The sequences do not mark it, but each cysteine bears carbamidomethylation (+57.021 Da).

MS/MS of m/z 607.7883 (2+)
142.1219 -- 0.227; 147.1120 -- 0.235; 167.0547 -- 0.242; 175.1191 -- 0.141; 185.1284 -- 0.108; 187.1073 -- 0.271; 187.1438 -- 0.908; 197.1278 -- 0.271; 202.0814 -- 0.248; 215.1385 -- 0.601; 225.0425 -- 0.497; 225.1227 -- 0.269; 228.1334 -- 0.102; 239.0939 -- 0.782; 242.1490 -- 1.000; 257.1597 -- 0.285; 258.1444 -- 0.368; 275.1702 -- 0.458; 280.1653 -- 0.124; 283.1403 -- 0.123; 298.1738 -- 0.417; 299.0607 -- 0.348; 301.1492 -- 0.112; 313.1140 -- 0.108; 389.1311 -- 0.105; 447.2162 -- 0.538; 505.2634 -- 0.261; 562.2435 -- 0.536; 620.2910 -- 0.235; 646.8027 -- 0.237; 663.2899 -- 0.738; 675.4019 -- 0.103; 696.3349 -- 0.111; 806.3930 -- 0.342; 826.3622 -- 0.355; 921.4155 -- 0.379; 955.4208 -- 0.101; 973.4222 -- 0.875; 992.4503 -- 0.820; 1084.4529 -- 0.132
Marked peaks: 147.1120 (y1 +K), 275.1702 (y2 +Q), 447.2162 (y4 +GD), 562.2435 (y5 +N[Deamidated]), 663.2899 (y6 +T), 973.4222 (y8 +FY), 242.1490 (b2 +IQ), 257.1597 (y2-H2O), 258.1444 (y2-NH3), 1084.4529 (y9-NH3), 225.1227 (b2-NH3), 389.1311 (TN[Deamidated]GD internal)
Peptide: IQFYTN[Deamidated]GDQK - 0.99
Modifications: deamidation on N6; Error: +0.4 ppm; Bonds covered: 6 of 9; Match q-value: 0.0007; From protein: Uncharacterized protein (Bd3604, Q6MHE5); Protein's organism: Bdellovibrio bacteriovorus; Neutral mass: 1213.562 Da

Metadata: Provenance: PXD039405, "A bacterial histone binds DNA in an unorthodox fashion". Conditions of this sample: organism: Bdellovibrio bacteriovorus; material: cells; extract: whole cell extract; method: Q Exactive, HCD, 120 min gradient. Protease for the digest: trypsin. Fragment ions were generated by HCD.